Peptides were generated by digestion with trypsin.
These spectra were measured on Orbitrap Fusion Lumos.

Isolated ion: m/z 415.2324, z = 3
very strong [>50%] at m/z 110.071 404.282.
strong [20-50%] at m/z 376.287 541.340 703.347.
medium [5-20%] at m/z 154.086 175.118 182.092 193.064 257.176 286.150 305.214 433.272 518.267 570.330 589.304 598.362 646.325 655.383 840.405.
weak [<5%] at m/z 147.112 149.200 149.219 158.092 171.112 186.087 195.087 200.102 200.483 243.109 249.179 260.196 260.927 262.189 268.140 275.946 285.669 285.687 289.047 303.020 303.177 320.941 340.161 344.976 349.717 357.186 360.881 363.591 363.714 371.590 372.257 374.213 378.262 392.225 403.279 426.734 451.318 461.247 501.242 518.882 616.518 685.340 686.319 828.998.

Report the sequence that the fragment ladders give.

A precursor at m/z 415.2324 with charge 3+ means a neutral mass of 1242.675 Da.

y series, read from the C-terminus, starting from water plus a proton (19.018):
y1 175.118: +156.100 = R
y2 303.177: +128.059 = Q
y3 374.213: +71.036 = A
y4 461.247: +87.034 = S
y5 518.267: +57.020 = G
y6 589.304: +71.037 = A
y7 646.325: +57.021 = G
y8 703.347: +57.022 = G
y9 840.405: +137.058 = H
Last y ion to whole peptide (MH+): 403.28 = V with the terminal +304.21

The b ions, taken from the N-terminus, build up from a proton (1.007):
b1 404.282: +403.275 = V with the terminal +304.21
b2 541.340: +137.058 = H
b3 598.362: +57.022 = G
b4 655.383: +57.021 = G

So the match is [+304.2071]-VHGGAGSAQR, and its mass works out to 1242.675 Da.

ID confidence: almost certain, 99%
What each peak is: imm H 110.07; y1-NH3 158.09; y1 175.12; internal GGA 186.09; internal HG 195.09; internal AQ 200.10; internal GGAG 243.11; y2-NH3 286.15; y2 303.18; tag ion 305.21; y3-NH3 357.19; b5++ 363.71; y3 374.21; a1 376.29; b6++ 392.23; b1 404.28; b7-H2O++ 426.73; y4 461.25; y5-NH3 501.24; y5 518.27; b2 541.34; y6 589.30; b3 598.36; y7 646.33; b4 655.38; y8-H2O 685.34; y8-NH3 686.32; y8 703.35; y9 840.41